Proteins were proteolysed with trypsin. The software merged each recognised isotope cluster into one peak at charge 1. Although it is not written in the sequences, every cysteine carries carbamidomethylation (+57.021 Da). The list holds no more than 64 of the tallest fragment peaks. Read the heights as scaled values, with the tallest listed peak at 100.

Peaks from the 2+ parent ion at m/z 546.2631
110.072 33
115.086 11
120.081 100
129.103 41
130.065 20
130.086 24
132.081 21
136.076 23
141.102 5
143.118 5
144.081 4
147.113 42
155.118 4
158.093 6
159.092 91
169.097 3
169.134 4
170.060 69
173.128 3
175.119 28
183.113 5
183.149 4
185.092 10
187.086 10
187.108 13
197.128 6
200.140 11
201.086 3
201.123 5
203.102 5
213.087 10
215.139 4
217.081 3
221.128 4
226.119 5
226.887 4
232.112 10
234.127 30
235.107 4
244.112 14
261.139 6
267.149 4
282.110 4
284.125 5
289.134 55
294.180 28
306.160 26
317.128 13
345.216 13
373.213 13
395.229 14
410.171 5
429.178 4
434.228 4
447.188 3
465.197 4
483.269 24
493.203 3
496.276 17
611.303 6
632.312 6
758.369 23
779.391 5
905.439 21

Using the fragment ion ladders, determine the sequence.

Charge 2+ and m/z 546.2631 put the neutral mass of the precursor at 1090.512 Da.

y fragments, read from the C-terminus, starting with one water and one proton (19.018):
y1 147.113: +128.095 = K
y2 294.180: +147.067 = F
y3 395.229: +101.049 = T
y4 496.276: +101.047 = T
y5 611.303: +115.027 = D
y6 758.369: +147.066 = F
y7 905.439: +147.070 = F
From the final y ion to the whole peptide (MH+): 186.08 = W

The peptide comes out as WFFDTTFK, calculated mass 1090.512 Da.

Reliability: 99%
Marked peaks:
immonium F 120.081
y1-H2O+ 129.103
y1-NH3+ 130.086
y1+ 147.113
immonium W 159.092
y2+ 294.180
y3+ 395.229
internal-FFD 410.171
internal-FDTT 465.197
y4+ 496.276
y5+ 611.303
y6+ 758.369
y7+ 905.439